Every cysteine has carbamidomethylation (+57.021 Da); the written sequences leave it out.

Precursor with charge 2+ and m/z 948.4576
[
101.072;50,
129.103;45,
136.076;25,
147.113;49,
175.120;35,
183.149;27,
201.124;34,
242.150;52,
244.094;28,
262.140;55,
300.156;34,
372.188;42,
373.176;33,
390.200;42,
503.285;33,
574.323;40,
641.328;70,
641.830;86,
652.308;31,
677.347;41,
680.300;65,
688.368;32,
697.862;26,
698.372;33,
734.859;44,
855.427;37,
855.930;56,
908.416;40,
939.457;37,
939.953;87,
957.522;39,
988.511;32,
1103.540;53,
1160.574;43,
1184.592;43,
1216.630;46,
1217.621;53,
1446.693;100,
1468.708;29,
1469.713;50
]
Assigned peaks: 147.113 (y1) | 262.140 (y2) | 390.200 (y3) | 503.285 (y4) | 574.323 (y5) | 688.368 (y6) | 988.511 (y9) | 1103.540 (y10) | 1216.630 (y11) | 677.347 (y12(2+)) | 1468.708 (y13) | 734.859 (y13(2+)) | 855.427 (y15(2+)) | 300.156 (b3) | 680.300 (b6) | 908.416 (b8) | 129.103 (y1-18) | 372.188 (y3-18) | 373.176 (y3-17) | 652.308 (a6) | 939.457 (precursor-18(2+)) | 939.953 (precursor-17(2+)) | 242.150 (internal LQ) | 244.094 (internal QN(deam)) | 101.072 (imm Q) | 855.930 (y15(2+)+i) | 1469.713 (y13+i)
Interpretation: ADLQN(deam)HLDTAQNALQDK
Estimated confidence: 98%
Also possible: none
Molecular formula: C78H126N24O31
Theoretical neutral mass: 1894.9021 Da
Precursor error: -0.8 ppm
Matched intensity: 66%
Backbone bonds with an ion: 13 of 16
Protein: Early endosome antigen 1 (EEA1, Q15075)
Protein positions: 663-679
Protein's organism: Homo sapiens
Stretches of unproven order: A1-D2, T9-Q11

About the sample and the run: The sample was obtained from Homo sapiens. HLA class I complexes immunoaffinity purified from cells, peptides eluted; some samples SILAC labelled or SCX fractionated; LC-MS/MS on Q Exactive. The sample: material: cells; extract: HLA class I bound peptides (immunoprecipitation); fraction: SCX fraction 1. Precursor fragmentation: HCD.